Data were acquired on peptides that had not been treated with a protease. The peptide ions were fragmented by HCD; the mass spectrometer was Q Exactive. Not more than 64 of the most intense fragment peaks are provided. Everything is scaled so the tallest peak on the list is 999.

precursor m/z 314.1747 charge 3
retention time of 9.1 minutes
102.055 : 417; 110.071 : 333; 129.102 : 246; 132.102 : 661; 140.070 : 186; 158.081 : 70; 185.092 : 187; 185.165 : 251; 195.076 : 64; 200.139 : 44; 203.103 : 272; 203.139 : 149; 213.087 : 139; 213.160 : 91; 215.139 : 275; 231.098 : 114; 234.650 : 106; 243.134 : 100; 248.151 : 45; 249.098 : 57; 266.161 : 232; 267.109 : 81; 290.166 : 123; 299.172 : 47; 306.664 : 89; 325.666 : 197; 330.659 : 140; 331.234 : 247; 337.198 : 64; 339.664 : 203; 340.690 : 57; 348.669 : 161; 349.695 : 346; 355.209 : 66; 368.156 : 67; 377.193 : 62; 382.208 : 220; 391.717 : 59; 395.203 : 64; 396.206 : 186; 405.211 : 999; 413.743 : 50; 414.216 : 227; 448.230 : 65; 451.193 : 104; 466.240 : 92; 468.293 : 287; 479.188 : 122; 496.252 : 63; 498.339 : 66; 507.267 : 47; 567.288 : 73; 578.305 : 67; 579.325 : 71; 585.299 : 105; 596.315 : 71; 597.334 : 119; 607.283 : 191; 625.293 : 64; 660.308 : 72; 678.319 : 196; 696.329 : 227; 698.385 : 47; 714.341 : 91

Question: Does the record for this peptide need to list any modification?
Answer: Negative.

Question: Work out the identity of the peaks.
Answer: immonium E at 102.055 | immonium H at 110.071 | y(1) at 132.102 | internal KA at 200.139 | internal ET-CO at 203.103 | y(2) at 203.139 | internal ET-H2O at 213.087 | a(2) at 215.139 | internal ET at 231.098 | y(4) 2+ at 234.650 | b(2) at 243.134 | internal EH-H2O at 249.098 | internal HK at 266.161 | internal EH at 267.109 | y(5)-H2O 2+ at 290.166 | y(5) 2+ at 299.172 | y(3) at 331.234 | internal HKA at 337.198 | y(6)-H2O 2+ at 340.690 | y(6) 2+ at 349.695 | internal TEH at 368.156 | internal EHK-H2O at 377.193 | internal EHK at 395.203 | b(7)-H2O 2+ at 396.206 | b(7) 2+ at 405.211 | y(7) 2+ at 414.216 | internal EHKA at 466.240 | y(4) at 468.293 | internal TEHK at 496.252 | y(5)-H2O at 579.325 | y(5) at 597.334 | y(6) at 698.385

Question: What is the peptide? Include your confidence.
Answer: LETEHKAL [near certain]

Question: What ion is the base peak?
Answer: Identity of m/z 405.211: b(7) 2+ - the first 7 residues (LETEHKA), charge 2+.

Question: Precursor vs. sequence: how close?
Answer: The computed m/z is 314.1748; the error is therefore -0.3 ppm.

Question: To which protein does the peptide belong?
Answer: Dolichyl-diphosphooligosaccharide--protein glycosyltransferase subunit 1 (RPN1, P04843), residues 519 to 526.

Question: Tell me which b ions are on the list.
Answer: b2 and b7.